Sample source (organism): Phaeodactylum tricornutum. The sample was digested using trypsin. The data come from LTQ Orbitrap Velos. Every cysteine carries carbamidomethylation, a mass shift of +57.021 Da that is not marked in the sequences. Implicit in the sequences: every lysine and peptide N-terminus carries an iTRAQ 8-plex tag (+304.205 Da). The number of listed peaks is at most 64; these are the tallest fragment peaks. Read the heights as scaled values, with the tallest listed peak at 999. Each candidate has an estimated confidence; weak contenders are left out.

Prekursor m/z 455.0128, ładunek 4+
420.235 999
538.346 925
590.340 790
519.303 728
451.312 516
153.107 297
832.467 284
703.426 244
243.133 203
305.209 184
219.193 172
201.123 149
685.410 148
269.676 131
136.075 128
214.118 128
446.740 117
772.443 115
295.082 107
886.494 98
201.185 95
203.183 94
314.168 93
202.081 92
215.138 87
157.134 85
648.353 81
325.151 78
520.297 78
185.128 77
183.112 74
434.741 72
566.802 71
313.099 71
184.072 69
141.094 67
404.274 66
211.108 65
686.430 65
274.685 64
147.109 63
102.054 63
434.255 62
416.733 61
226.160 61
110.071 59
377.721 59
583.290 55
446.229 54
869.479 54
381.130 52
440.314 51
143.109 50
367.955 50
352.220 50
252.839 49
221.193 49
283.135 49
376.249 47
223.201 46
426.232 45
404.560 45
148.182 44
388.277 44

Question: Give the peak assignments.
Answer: 451.312 -> y1, 226.160 -> y1(2+), 538.346 -> y2, 269.676 -> y2(2+), 685.410 -> y3, 772.443 -> y4, 886.494 -> y5, 420.235 -> b1, 519.303 -> b2, 590.340 -> b3, 703.426 -> b4, 832.467 -> b5, 377.721 -> y4-H2O(2+), 434.741 -> y5-H2O(2+), 185.128 -> internal-AI, 202.081 -> internal-NS, 214.118 -> internal-VN, 215.138 -> internal-IE-CO, 243.133 -> internal-IE, 314.168 -> internal-AIE, 102.054 -> Imm-E, 305.209 -> tag ion

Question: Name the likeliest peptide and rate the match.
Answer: DVAIEVNSFSK, 0.99